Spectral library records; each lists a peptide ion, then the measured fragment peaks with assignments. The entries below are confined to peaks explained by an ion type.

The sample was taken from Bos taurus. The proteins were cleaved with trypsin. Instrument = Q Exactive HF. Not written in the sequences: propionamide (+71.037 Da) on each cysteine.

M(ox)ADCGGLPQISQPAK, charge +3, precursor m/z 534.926
129.102 24 y1-H2O
130.086 18 y1-NH3
147.113 38 y1
201.123 23 y2-NH3
289.095 9 int CGG
315.203 48 y3
334.107 10 b3
426.232 30 y4-NH3
434.747 100 y8++
530.298 35 y5
558.196 14 b6-CH4SO
604.184 8 b6-H2O
622.192 43 b6
643.379 57 y6
735.274 33 b7
754.400 14 y7-NH3
771.434 25 y7
868.489 40 y8
Chance of being right: 0.99

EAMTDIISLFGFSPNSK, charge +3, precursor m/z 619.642
129.102 25 y1-H2O
147.113 7 y1
173.128 18 int IS-CO
177.102 10 int FG-CO
201.087 10 b2
201.123 12 int IS
205.097 16 int FG
207.113 12 int FS-CO
234.146 12 y2
235.109 9 int FS
314.116 16 b3-H2O
330.168 7 int TDI
445.240 74 y4
515.246 8 y5-NH3
530.190 29 b5-H2O
532.274 42 y5
548.203 14 b5
643.279 21 b6-H2O
661.287 14 b6
679.342 28 y6
736.362 100 y7
843.395 18 b8-H2O
883.430 68 y8
1083.543 12 y10
Chance of being right: 0.99

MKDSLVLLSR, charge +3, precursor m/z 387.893
84.081 24 K-NH3 immonium
86.097 100 L/I immonium
104.053 8 M immonium
175.119 19 y1
244.663 3 y4++
245.123 5 y2-NH3
262.150 22 y2
300.191 4 int SLV
314.208 3 int LLS
357.219 5 y3-H2O
358.209 4 y3-NH3
375.232 52 y3
415.217 10 int DSLV
444.244 3 int KDSL
488.318 59 y4
547.289 3 a5
557.274 3 b5-H2O
575.279 12 b5
587.385 5 y5
674.350 7 b6
Chance of being right: 0.99

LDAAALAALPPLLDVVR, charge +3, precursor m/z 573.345
175.118 10 y1
183.149 10 int LP-CO
185.129 9 int AL
211.142 10 int LP
214.118 7 int AAA
256.165 8 int AAL
300.156 9 b3
327.205 11 int AAAL
373.256 11 y3
406.256 15 y7++
442.232 10 b5
454.782 100 y8++
555.308 9 b6
601.367 11 y5
626.349 15 b7
697.386 10 b8
811.493 44 y7
908.555 62 y8
Chance of being right: 0.99

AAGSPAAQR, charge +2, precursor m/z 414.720
60.045 12 S immonium
70.066 72 P immonium
84.045 25 Q-NH3 immonium
101.071 12 Q immonium
115.087 67 a2
143.081 97 b2
175.119 51 y1
200.103 35 b3
216.097 13 int AGS
242.113 19 int GSP
271.656 61 y5++
287.133 20 b4
306.166 16 y6-H2O++
384.187 12 b5
542.305 100 y5
686.353 40 y7
Chance of being right: 0.95